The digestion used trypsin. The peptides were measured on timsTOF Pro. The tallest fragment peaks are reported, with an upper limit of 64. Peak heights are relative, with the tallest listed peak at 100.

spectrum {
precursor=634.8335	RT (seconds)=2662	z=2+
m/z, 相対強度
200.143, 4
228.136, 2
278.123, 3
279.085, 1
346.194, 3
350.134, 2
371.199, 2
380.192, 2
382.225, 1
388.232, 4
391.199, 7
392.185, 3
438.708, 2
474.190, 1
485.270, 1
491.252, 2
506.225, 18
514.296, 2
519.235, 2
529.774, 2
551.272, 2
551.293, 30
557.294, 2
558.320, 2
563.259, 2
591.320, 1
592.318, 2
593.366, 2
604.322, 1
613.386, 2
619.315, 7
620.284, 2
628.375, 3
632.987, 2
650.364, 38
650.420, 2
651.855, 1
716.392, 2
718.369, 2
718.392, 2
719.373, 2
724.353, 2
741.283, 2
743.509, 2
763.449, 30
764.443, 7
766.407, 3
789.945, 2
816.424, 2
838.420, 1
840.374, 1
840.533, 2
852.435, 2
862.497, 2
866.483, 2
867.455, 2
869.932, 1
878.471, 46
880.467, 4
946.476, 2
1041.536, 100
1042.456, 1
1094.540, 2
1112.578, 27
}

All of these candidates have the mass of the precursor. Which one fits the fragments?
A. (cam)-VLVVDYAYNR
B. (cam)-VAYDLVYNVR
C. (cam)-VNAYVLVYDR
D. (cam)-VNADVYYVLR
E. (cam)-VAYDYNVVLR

The answer is B. b and y ions with a match: 2 for A, 14 for B, 3 for C, 2 for D and 9 for E.

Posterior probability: 90%
Marked peaks: {"y8": 1041.54, "y7": 878.47, "y5": 650.36, "y6": 763.45, "y4": 551.29, "y9": 1112.58, "b4": 506.23, "b5": 619.32, "b3": 391.20, "y3": 388.23, "int. YDL": 392.19, "int. YDLV": 491.25, "y3-NH3": 371.20, "b6": 718.37, "b2": 228.14, "b9": 1094.54, "int. AYD": 350.13, "y6++": 382.23}